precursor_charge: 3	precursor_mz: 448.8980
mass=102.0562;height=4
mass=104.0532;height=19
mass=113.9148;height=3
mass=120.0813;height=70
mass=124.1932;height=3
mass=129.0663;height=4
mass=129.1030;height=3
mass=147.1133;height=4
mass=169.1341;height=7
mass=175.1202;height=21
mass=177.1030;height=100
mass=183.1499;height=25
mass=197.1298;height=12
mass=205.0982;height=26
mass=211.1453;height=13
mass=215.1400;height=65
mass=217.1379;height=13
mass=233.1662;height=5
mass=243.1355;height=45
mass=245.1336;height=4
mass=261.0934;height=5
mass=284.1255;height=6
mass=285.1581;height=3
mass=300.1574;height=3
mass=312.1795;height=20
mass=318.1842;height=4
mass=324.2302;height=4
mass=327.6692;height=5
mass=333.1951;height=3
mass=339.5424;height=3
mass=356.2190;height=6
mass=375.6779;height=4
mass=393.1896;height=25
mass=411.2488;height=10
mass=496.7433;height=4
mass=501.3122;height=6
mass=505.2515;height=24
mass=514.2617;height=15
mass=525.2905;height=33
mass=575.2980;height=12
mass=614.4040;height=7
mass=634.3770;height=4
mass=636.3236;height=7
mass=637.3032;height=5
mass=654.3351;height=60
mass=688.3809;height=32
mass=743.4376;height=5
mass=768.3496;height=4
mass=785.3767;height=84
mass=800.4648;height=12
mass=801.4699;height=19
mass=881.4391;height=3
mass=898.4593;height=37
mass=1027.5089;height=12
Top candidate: GFIEIMENVHR (high)
Modified residues: none
Elemental formula: C59H93N17O17S
Explained intensity: 78%
Bonds covered: 9 of 10
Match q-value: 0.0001
Neutral mass: 1343.672 Da
Peak labels: 175.1202 is y1+ | 312.1795 is y2+ | 411.2488 is y3+ | 525.2905 is y4+ | 654.3351 is y5+ | 327.6692 is y5++ | 785.3767 is y6+ | 393.1896 is y6++ | 898.4593 is y7+ | 1027.5089 is y8+ | 514.2617 is y8++ | 205.0982 is b2+ | 318.1842 is b3+ | 636.3236 is y5-H2O+ | 637.3032 is y5-NH3+ | 768.3496 is y6-NH3+ | 881.4391 is y7-NH3+ | 505.2515 is y8-H2O++ | 177.1030 is a2+ | 215.1400 is internal IE-CO | 217.1379 is internal IM-CO | 243.1355 is internal IE | 245.1336 is internal IM | 261.0934 is internal ME | 356.2190 is internal IEI | 102.0562 is imm E | 104.0532 is imm M | 120.0813 is imm F

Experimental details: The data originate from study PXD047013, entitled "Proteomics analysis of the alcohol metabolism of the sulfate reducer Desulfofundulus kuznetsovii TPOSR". The sample was sourced from Desulfofundulus sp. TPOSR. Digestion was done with trypsin. MS instrument: Orbitrap Exploris 480 | fragmentation: HCD.